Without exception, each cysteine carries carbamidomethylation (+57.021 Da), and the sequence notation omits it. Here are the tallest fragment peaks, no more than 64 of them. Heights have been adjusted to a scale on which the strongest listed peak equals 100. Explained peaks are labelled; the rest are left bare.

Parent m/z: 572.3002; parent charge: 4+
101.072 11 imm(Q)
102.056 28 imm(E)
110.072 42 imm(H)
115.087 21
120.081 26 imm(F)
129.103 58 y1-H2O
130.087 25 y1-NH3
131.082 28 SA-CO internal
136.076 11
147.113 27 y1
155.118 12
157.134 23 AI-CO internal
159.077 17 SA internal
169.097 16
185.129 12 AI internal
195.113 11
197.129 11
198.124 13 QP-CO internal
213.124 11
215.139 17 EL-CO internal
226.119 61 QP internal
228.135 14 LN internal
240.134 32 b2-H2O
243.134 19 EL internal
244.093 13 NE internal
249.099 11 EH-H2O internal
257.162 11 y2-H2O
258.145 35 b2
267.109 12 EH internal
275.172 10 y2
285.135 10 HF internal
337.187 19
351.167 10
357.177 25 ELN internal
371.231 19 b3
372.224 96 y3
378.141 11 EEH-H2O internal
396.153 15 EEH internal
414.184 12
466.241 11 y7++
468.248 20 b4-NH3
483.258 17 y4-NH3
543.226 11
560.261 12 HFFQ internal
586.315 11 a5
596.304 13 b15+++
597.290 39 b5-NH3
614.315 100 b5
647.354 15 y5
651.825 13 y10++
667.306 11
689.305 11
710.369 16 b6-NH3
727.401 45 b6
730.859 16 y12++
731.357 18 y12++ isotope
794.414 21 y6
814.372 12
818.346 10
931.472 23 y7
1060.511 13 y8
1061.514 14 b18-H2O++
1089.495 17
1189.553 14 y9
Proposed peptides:
1. KELNELVSAIEEHFFQPQK - 99%
Theoretical neutral mass: 2285.1692 Da
Mass error: +1.1 ppm
Matched intensity: 85%
Backbone bonds with an ion: 15 of 18
Organism: Homo sapiens
Measured neutral mass: 2285.172 Da
Stretches of unproven order: K1-E2, N4-E5, S8-A9

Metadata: The sample was obtained from Homo sapiens. Recorded for this sample: strain: HCT116; material: cultured cells; extract: cytoplasmic fraction; treatment: untreated; method: shotgun LC-MS/MS, Q Exactive. Proteins were proteolysed with trypsin. The experiment used HCD for fragmentation.